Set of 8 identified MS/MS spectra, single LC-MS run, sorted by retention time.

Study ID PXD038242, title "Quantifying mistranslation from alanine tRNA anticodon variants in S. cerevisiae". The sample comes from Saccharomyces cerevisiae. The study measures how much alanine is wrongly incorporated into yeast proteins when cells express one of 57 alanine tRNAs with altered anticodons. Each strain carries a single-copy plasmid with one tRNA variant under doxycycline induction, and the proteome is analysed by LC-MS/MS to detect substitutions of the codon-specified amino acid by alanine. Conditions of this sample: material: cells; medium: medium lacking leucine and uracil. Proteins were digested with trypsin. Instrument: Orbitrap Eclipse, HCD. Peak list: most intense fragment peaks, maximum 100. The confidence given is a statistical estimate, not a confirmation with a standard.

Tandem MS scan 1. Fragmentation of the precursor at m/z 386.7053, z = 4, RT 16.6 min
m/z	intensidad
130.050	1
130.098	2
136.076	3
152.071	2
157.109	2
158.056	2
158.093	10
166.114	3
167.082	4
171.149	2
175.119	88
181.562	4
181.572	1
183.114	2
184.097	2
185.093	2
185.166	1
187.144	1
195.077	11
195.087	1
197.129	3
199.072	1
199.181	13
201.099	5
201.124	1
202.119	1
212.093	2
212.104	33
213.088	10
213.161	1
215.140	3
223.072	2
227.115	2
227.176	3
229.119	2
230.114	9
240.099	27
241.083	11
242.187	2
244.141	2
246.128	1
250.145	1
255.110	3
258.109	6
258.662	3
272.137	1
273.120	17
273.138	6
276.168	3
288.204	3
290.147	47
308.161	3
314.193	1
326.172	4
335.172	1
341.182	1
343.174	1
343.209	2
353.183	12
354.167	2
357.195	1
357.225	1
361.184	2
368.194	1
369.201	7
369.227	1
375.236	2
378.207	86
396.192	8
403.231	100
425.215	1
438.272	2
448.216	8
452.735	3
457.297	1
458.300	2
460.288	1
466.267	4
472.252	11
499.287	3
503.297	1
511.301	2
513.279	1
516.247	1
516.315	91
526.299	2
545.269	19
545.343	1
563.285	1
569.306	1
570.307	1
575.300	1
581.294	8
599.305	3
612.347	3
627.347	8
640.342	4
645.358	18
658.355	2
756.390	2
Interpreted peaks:
mz,ion
175.119,y1
166.114,y2^2
396.192,y8^2
452.735,y9^2
244.141,b2
357.225,b3
472.252,b4
569.306,b5
640.342,b6
157.109,y1-H2O
158.093,y1-NH3
314.193,y2-NH3
227.115,b2-NH3
612.347,a6
Proposed sequence: SRLDPALGGGSSDRR [0.99]

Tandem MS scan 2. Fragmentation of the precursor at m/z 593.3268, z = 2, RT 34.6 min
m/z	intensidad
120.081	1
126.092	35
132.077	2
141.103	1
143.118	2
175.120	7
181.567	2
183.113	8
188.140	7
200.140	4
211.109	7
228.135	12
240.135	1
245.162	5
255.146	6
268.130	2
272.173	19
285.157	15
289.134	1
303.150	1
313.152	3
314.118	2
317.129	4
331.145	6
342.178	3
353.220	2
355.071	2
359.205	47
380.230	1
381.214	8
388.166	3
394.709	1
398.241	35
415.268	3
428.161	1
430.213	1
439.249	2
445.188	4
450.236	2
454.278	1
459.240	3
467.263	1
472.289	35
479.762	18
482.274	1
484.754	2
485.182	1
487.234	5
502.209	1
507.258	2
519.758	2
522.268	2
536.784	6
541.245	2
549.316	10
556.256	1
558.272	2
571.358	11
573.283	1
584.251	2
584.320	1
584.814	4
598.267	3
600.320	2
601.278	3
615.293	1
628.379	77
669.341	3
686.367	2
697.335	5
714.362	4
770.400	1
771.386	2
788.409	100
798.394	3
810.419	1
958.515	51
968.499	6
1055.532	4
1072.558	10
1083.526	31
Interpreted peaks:
mz,ion
175.120,y1
272.173,y2
359.205,y3
472.289,y4
571.358,y5
628.379,y6
788.409,y7
394.709,y7^2
958.515,y8
479.762,y8^2
1072.558,y9
536.784,y9^2
228.135,b2
398.241,b3
558.272,b4
615.293,b5
714.362,b6
255.146,y2-NH3
342.178,y3-NH3
454.278,y4-H2O
770.400,y7-H2O
771.386,y7-NH3
1055.532,y9-NH3
211.109,b2-NH3
380.230,b3-H2O
381.214,b3-NH3
541.245,b4-NH3
598.267,b5-NH3
697.335,b6-NH3
810.419,b7-NH3
200.140,a2
686.367,a6
584.320,parent-H2O^2
584.814,parent-NH3^2
285.157,internal NK(ac)
303.150,internal K(ac)C(cam)-CO
317.129,internal C(cam)GV
331.145,internal K(ac)C(cam)
388.166,internal K(ac)C(cam)G
430.213,internal C(cam)GVI
445.188,internal NK(ac)C(cam)
487.234,internal K(ac)C(cam)GV
502.209,internal NK(ac)C(cam)G
126.092,imm. K(ac)-NH3
143.118,imm. K(ac)
Proposed sequence: LNK(ac)C(cam)GVISPR [0.99]

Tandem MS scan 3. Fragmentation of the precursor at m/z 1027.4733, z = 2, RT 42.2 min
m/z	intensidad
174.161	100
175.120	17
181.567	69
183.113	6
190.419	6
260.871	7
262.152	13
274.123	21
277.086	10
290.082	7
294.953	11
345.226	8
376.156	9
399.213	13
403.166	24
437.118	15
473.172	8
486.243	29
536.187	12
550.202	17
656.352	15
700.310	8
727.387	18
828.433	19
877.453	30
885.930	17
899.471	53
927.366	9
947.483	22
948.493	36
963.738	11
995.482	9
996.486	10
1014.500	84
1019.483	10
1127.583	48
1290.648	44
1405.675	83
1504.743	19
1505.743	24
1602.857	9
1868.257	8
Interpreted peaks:
mz,ion
175.120,y1
262.152,y2
399.213,y3
486.243,y4
656.352,y5
727.387,y6
828.433,y7
899.471,y8
1014.500,y9
1127.583,y10
1290.648,y11
1405.675,y12
1504.743,y13
274.123,b2
403.166,b3
550.202,b4
927.366,b7
996.486,y9-H2O
277.086,internal EM(ox)
290.082,internal C(cam)E
376.156,internal EM(ox)V
437.118,internal C(cam)EM(ox)
536.187,internal C(cam)EM(ox)V
1505.743,y13+i
Proposed sequence: IC(cam)EM(ox)VDYIDATAK(ac)SHSR [0.99]

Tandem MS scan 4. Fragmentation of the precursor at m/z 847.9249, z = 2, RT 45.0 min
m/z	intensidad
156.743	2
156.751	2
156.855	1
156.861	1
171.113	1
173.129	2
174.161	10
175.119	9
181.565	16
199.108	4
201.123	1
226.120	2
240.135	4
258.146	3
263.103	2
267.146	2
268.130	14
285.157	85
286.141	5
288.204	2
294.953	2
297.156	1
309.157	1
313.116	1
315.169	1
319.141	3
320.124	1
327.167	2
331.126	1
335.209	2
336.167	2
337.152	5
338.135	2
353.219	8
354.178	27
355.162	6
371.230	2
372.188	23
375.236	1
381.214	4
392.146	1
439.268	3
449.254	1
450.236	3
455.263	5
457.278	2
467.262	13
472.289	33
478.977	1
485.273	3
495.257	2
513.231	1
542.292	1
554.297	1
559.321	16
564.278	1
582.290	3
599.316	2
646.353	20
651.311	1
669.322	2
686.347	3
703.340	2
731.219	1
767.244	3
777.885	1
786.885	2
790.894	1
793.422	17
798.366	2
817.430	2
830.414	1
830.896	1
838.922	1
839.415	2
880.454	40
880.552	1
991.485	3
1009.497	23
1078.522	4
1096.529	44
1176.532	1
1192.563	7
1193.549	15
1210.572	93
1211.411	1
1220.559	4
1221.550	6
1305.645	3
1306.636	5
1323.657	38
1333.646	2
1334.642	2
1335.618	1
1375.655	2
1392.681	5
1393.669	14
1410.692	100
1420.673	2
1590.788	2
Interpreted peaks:
mz,ion
175.119,y1
288.204,y2
375.236,y3
472.289,y4
559.321,y5
646.353,y6
793.422,y7
880.454,y8
1009.497,y9
1096.529,y10
1210.572,y11
1323.657,y12
1410.692,y13
790.894,y14^2
285.157,b2
372.188,b3
485.273,b4
599.316,b5
686.347,b6
455.263,y4-NH3
542.292,y5-NH3
991.485,y9-H2O
1078.522,y10-H2O
1192.563,y11-H2O
1193.549,y11-NH3
1305.645,y12-H2O
1306.636,y12-NH3
1392.681,y13-H2O
1393.669,y13-NH3
267.146,b2-H2O
268.130,b2-NH3
354.178,b3-H2O
355.162,b3-NH3
467.262,b4-H2O
582.290,b5-NH3
669.322,b6-NH3
798.366,b7-NH3
457.278,a4
838.922,parent-H2O^2
839.415,parent-NH3^2
173.129,internal SI-CO
201.123,internal SI
240.135,internal K(ac)S-H2O
258.146,internal K(ac)S
297.156,internal SIN-H2O
313.116,internal NSE-H2O
315.169,internal SIN
331.126,internal NSE
353.219,internal K(ac)SI-H2O
371.230,internal K(ac)SI
Proposed sequence: NK(ac)SINSESFSSPSLR [0.99]

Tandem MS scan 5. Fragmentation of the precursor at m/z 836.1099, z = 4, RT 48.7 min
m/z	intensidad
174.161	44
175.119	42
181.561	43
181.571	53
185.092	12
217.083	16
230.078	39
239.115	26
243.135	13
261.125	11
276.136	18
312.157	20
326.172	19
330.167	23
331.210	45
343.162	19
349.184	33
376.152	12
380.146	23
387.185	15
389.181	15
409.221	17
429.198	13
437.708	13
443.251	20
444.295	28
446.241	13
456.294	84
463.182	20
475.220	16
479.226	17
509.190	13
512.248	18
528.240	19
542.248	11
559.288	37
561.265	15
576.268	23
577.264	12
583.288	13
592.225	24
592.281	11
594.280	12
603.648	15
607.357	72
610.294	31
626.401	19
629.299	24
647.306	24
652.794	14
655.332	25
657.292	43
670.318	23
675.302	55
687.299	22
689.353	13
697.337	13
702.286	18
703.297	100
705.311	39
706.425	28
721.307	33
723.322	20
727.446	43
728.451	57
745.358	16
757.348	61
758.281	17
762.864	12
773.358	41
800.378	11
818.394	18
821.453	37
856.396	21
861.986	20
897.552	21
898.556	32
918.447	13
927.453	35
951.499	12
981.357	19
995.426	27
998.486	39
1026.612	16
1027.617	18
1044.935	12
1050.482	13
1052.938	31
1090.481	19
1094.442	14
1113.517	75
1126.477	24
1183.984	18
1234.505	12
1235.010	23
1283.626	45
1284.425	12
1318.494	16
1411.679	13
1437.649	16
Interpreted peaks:
mz,ion
175.119,y1
331.210,y3
444.295,y4
607.357,y5
706.425,y6
821.453,y7
1437.649,y12
995.426,y17^2
1052.938,y18^2
1126.477,y19^2
1183.984,y20^2
1234.505,y21^2
239.115,b2
409.221,b3
610.294,b5
773.358,b6
387.185,b6^2
437.708,b7^2
1090.481,b9
705.311,b12^2
1318.494,b22^2
479.226,b4-NH3
592.281,b5-H2O
856.396,b7-H2O
429.198,b7-NH3^2
1235.010,y21^2+i
Proposed sequence: THK(ac)SNYTTDFDGQDDHNEDEEDVYLGVR [0.98]

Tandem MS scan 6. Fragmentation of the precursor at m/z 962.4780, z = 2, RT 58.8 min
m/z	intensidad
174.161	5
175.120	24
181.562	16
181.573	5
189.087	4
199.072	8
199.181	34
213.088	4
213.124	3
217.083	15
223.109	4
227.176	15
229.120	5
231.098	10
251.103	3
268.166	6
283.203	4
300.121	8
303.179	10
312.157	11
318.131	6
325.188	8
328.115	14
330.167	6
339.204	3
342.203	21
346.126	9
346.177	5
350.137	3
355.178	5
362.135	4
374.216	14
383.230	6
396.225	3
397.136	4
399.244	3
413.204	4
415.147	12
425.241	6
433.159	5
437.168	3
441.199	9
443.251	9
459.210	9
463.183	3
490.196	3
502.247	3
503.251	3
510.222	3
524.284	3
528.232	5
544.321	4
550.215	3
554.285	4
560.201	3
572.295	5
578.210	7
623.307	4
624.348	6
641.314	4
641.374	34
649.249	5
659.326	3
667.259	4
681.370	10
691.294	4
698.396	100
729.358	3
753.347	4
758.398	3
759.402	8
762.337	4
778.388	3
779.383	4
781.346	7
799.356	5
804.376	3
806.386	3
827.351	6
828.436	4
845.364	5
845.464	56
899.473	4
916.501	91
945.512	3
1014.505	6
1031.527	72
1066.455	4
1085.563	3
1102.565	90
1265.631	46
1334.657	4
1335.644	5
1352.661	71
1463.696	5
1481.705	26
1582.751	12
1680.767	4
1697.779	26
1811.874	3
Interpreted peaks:
mz,ion
175.120,y1
303.179,y2
374.216,y3
544.321,y4
641.374,y5
698.396,y6
845.464,y7
916.501,y8
1031.527,y9
1102.565,y10
1265.631,y11
1352.661,y12
1481.705,y13
1582.751,y14
1697.779,y15
227.176,b2
342.203,b3
443.251,b4
572.295,b5
659.326,b6
624.348,y5-NH3
681.370,y6-NH3
828.436,y7-NH3
899.473,y8-NH3
1014.505,y9-NH3
1334.657,y12-H2O
1335.644,y12-NH3
1463.696,y13-H2O
1680.767,y15-NH3
425.241,b4-H2O
554.285,b5-H2O
641.314,b6-H2O
804.376,b7-H2O
199.181,a2
189.087,internal DT-CO
199.072,internal DT-H2O
213.088,internal TE-H2O
217.083,internal DT
223.109,internal SY-CO
229.120,internal LD
231.098,internal TE
251.103,internal SY
268.166,internal PK(ac)
300.121,internal TES-H2O
312.157,internal LDT-H2O
318.131,internal TES
325.188,internal GPK(ac)
328.115,internal DTE-H2O
330.167,internal LDT
339.204,internal PK(ac)A
346.126,internal DTE
350.137,internal YAD
396.225,internal GPK(ac)A
433.159,internal DTES
437.168,internal SYAD
459.210,internal LDTE
Proposed sequence: ILDTESYADAFGPK(ac)AQR [0.99]

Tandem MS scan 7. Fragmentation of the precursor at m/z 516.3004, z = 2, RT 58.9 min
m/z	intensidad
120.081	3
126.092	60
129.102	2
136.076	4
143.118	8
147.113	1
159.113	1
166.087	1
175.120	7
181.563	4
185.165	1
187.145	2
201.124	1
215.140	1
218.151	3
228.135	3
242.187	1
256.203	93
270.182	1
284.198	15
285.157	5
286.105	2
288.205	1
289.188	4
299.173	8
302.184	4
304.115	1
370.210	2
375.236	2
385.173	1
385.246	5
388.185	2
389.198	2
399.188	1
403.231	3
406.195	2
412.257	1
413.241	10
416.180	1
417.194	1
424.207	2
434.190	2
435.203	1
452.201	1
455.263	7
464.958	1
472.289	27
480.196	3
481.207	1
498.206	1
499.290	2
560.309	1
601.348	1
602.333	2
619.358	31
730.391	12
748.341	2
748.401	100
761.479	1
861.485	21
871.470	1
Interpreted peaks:
mz,ion
175.120,y1
288.205,y2
375.236,y3
472.289,y4
619.358,y5
748.401,y6
861.485,y7
284.198,b2
413.241,b3
560.309,b4
455.263,y4-NH3
228.135,y4-NH3^2
601.348,y5-H2O
602.333,y5-NH3
730.391,y6-H2O
143.118,a1
256.203,a2
385.246,a3
201.124,internal SL
120.081,imm. F
126.092,imm. K(ac)-NH3
Proposed sequence: K(ac)IEFPSLR [0.99]

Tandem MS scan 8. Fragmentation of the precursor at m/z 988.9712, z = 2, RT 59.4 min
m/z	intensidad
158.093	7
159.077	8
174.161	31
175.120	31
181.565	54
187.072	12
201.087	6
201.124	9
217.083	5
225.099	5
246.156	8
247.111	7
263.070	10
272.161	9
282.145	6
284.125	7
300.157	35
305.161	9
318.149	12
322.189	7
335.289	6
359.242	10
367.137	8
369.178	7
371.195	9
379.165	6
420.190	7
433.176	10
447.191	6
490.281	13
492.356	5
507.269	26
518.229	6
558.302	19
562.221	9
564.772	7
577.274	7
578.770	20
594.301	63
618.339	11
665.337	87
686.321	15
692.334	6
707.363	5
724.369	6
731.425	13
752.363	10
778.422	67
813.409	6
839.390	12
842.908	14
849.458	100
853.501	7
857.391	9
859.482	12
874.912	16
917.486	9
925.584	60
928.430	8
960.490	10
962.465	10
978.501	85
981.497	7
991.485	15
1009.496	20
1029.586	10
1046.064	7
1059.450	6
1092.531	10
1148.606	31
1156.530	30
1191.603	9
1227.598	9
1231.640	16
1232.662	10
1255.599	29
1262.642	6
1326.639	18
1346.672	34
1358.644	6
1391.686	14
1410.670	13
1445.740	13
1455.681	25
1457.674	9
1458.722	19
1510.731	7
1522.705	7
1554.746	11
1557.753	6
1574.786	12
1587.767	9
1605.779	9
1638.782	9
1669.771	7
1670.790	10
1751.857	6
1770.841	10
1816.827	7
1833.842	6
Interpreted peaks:
mz,ion
175.120,y1
246.156,y2
359.242,y3
490.281,y4
618.339,y5
731.425,y6
859.482,y7
1029.586,y8
1522.705,y12
874.912,y14^2
158.093,y1-NH3
1458.722,y12-CH4SO
1587.767,y13-CH4SO
842.908,y14-CH4SO^2
857.391,b14-H2O^2
201.124,a2
Proposed sequence: DLPEGC(cam)EM(ox)K(ac)QLQMLAR [0.90]